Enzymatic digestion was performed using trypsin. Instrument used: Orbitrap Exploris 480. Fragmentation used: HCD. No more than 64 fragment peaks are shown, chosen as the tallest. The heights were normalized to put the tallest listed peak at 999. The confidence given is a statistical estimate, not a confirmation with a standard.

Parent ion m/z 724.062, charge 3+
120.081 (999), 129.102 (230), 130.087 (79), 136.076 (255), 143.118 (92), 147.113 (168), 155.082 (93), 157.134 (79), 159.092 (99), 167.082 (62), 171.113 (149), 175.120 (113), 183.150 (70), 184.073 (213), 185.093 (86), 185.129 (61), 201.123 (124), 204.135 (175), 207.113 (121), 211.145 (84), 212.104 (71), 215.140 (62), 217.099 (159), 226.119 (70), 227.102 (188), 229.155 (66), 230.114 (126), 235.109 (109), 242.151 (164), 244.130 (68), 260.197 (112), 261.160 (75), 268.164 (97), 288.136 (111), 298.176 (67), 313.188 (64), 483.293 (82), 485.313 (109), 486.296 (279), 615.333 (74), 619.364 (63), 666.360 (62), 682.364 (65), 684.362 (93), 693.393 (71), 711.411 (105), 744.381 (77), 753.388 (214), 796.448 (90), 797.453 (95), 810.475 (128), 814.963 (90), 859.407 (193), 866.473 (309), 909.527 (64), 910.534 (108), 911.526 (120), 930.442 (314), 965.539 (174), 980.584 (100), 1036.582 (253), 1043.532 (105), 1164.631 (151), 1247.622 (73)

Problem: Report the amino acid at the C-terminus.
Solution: Lysine (K)

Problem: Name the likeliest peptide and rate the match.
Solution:
1. PGLITATGVLGFLADEEPELK: firm, 99%

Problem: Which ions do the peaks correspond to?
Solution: 147.113 y1 +K, 260.197 y2 +L, 486.296 y4 +PE, 615.333 y5 +E, 744.381 y6 +E, 859.407 y7 +D, 930.442 y8 +A, 1043.532 y9 +L, 1247.622 y11 +GF, 155.082 b2 +PG, 268.164 b3 +L, 711.411 b8, 810.475 b9 +V, 980.584 b11 +LG, 129.102 y1-H2O, 130.087 y1-NH3, 693.393 b8-H2O, 212.104 int. ATG-H2O, 230.114 int. ATG, 120.081 Imm-F

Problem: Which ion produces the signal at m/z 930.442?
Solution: m/z 930.442 represents y8, namely the last 8 residues (ADEEPELK), charge 1+.

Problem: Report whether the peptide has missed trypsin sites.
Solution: Zero missed sites.

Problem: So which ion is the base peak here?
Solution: The ion at m/z 120.081 is Imm-F, corresponding to the immonium ion of phenylalanine.